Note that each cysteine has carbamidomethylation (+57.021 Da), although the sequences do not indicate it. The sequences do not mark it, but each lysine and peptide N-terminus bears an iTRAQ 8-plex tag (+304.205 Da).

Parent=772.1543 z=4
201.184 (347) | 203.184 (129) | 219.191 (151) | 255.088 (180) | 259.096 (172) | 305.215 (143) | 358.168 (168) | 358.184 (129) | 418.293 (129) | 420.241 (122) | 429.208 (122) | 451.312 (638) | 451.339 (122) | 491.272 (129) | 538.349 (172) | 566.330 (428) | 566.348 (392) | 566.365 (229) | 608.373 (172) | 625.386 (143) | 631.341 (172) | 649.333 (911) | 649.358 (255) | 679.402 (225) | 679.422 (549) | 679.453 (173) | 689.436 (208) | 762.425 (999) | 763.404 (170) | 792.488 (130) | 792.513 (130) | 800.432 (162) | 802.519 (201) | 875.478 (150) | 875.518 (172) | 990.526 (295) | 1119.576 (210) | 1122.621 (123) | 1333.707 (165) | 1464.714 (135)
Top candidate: DASALLDEVDMLQEENESILDK
Assignment confidence: 0.99
Modified residues: only the fixed ones
Calculated monoisotopic mass: 3084.5634 Da
Bond coverage: 13 of 21
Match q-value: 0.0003
Neutral mass: 3084.588 Da
Stretches of unproven order: S3-A4, V9-M11, L12-E15, N16-S18
Peak assignments: 451.312 -> y1+, 566.348 -> y2+, 679.422 -> y3+, 792.513 -> y4+, 1122.621 -> y7+, 420.241 -> b1+, 491.272 -> b2+, 649.358 -> b4+, 762.425 -> b5+, 875.518 -> b6+, 990.526 -> b7+, 1119.576 -> b8+, 1464.714 -> b11+, 631.341 -> b4-H2O+

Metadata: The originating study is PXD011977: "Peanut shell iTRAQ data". The sample derives from Arachis hypogaea. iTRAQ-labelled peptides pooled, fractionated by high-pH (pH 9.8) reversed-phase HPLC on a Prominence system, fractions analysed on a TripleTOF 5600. Sample details: run type: fraction series; material: shell; extract: high-pH reversed-phase peptide fraction; itraq channels: mixed treatment conditions. Digestion enzyme: trypsin. The data come from TripleTOF 5600.